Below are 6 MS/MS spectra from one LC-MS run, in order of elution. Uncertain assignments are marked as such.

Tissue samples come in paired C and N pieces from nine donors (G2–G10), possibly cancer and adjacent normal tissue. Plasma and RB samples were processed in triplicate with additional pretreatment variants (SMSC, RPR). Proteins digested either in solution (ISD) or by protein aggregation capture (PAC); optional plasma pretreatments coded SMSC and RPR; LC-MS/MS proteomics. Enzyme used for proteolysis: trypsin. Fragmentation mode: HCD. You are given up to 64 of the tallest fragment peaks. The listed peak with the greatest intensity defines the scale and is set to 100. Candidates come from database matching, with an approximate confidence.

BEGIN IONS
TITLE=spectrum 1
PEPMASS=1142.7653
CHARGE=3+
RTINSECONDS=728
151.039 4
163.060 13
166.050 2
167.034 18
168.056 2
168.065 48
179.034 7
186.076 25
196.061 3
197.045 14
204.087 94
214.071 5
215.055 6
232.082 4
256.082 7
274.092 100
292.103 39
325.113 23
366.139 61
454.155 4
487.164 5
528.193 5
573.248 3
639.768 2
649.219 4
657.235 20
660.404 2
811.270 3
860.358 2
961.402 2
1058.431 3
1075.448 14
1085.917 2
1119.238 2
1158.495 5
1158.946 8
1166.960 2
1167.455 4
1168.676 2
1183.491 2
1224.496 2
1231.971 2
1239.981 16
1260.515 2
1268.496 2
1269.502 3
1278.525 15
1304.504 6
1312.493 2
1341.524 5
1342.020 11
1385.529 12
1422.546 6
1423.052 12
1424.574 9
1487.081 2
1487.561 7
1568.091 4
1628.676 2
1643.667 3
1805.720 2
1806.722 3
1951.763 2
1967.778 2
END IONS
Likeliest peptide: N[Glycan:HexNAc4Hex5Fuc1NeuAc2]TTGEHC[Carbamidomethyl]EK - 0.90
Mass error: +1.1 ppm | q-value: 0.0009 | Observed mass: 3425.274 Da
Fragment matches: 168.065 HexNAc-2H2O; 186.076 HexNAc-H2O; 204.087 HexNAc; 274.092 NeuAc-H2O; 292.103 NeuAc; 366.139 HexHexNAc; 528.193 Hex2HexNAc; 573.248 y4; 639.768 Y1^2; 657.235 HexHexNAcNeuAc; 860.358 y7; 961.402 y8; 1075.448 Y0; 1278.525 Y1; 1424.574 Y1+Fuc; 1643.667 Y3; 1805.720 Y4; 1806.722 Y4 isotope; 1967.778 Y5

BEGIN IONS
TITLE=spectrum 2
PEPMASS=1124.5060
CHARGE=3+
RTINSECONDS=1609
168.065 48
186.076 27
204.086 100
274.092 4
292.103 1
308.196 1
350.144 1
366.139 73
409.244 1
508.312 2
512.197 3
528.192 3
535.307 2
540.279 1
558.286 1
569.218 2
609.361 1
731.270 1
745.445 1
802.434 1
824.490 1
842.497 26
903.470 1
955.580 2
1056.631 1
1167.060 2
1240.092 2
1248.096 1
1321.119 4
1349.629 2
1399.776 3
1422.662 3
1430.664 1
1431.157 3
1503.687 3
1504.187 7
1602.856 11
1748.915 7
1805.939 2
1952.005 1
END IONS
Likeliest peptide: ASNATLPPITVTSK plus an N-glycan near 1972 Da; its composition is open - 0.90
Observed mass: 3370.496 Da
Fragment matches: 168.065 HexNAc-2H2O; 186.076 HexNAc-H2O; 204.086 HexNAc; 308.196 int. LPP; 366.139 HexHexNAc; 409.244 int. TLPP; 508.312 int. PPITV; 512.197 HexHexNAcFuc; 528.192 Hex2HexNAc; 535.307 y5; 540.279 b6-H2O; 558.286 b6; 609.361 int. PPITVT; 745.445 y7; 824.490 y8-H2O; 842.497 y8; 903.470 Y2^2; 955.580 y9; 1056.631 y10; 1399.776 Y0; 1602.856 Y1; 1748.915 Y1+Fuc; 1805.939 Y2; 1952.005 Y2+Fuc

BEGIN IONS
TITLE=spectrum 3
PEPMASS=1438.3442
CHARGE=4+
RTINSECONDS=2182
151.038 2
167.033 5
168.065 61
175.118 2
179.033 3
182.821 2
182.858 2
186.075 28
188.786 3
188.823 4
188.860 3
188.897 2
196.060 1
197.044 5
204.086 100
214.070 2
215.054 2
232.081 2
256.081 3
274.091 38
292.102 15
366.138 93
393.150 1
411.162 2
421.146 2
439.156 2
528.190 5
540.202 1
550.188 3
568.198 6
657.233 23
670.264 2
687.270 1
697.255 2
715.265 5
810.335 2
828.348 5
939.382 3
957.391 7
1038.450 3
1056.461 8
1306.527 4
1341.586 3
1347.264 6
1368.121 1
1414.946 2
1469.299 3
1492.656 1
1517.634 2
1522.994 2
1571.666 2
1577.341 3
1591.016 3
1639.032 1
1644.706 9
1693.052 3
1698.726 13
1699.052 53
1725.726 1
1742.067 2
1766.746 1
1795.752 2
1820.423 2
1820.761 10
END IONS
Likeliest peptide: EGDHEFLEVPEAQEDVEATFPVHQPGN[Glycan:HexNAc4Hex5NeuAc1]YSC[Carbamidomethyl]SYR - 0.90
Mass error: +0.2 ppm | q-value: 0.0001 | Observed mass: 5749.348 Da
Fragment matches: 168.065 HexNAc-2H2O; 175.118 y1; 186.075 HexNAc-H2O; 204.086 HexNAc; 274.091 NeuAc-H2O; 292.102 NeuAc; 366.138 HexHexNAc; 411.162 a4; 421.146 b4-H2O; 439.156 b4; 528.190 Hex2HexNAc; 540.202 a5; 550.188 b5-H2O; 568.198 b5; 657.233 HexHexNAcNeuAc; 670.264 int. PEAQED; 687.270 a6; 697.255 b6-H2O; 715.265 b6; 810.335 b7-H2O; 828.348 b7; 939.382 b8-H2O; 957.391 b8; 1038.450 b9-H2O; 1056.461 b9; 1347.264 Y1^3; 1414.946 Y2^3; 1492.656 b27-H2O^2; 1725.726 b15

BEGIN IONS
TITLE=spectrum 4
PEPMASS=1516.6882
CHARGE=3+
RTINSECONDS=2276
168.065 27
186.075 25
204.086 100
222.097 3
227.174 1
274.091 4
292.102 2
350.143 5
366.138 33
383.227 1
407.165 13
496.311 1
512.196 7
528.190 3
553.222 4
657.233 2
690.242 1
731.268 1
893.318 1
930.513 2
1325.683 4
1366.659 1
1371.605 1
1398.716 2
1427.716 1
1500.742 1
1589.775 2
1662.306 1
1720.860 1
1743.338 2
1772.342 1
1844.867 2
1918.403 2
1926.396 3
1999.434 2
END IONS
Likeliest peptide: none found
Observed mass: 4547.043 Da

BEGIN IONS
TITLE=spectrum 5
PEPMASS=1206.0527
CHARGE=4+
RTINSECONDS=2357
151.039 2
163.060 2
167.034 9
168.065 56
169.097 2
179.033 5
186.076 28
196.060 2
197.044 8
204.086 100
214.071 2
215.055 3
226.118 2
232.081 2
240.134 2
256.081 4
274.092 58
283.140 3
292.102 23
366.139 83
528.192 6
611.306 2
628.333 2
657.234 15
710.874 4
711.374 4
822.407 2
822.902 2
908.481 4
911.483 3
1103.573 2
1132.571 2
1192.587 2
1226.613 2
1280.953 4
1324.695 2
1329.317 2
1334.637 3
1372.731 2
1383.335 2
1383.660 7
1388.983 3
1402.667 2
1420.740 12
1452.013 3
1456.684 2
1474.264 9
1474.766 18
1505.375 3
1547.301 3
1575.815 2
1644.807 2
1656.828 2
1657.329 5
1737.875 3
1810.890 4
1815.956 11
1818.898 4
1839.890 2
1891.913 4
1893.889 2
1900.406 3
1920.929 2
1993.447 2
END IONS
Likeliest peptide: unassigned
Observed mass: 4820.182 Da

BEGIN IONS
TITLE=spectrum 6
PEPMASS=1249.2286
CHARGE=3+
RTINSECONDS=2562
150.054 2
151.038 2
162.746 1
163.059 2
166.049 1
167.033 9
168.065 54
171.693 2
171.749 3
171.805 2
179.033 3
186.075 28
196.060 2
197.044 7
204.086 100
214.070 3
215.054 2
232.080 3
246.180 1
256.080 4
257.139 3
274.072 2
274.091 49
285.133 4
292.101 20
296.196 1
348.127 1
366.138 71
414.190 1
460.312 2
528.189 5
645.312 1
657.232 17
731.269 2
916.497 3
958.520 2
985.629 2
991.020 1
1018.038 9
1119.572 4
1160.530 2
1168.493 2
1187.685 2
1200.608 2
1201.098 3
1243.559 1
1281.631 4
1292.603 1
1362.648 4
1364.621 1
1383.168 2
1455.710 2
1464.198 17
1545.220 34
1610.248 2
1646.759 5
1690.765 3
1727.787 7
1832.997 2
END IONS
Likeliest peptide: HFFN[Glycan:HexNAc4Hex5NeuAc1]VSDELALVTIVK - 0.90
Mass error: -0.3 ppm | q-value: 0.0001 | Observed mass: 3744.664 Da
Fragment matches: 168.065 HexNAc-2H2O; 186.075 HexNAc-H2O; 204.086 HexNAc; 246.180 y2; 257.139 a2; 274.091 NeuAc-H2O; 285.133 b2; 292.101 NeuAc; 366.138 HexHexNAc; 414.190 b3-H2O; 460.312 y4; 528.189 Hex2HexNAc; 645.312 b5; 657.232 HexHexNAcNeuAc; 916.497 Y0^2; 985.629 y9; 1018.038 Y1^2; 1119.572 Y2^2; 1160.530 b10; 1187.685 y11; 1200.608 Y3^2; 1281.631 Y4^2; 1362.648 Y5^2; 1455.710 b13-H2O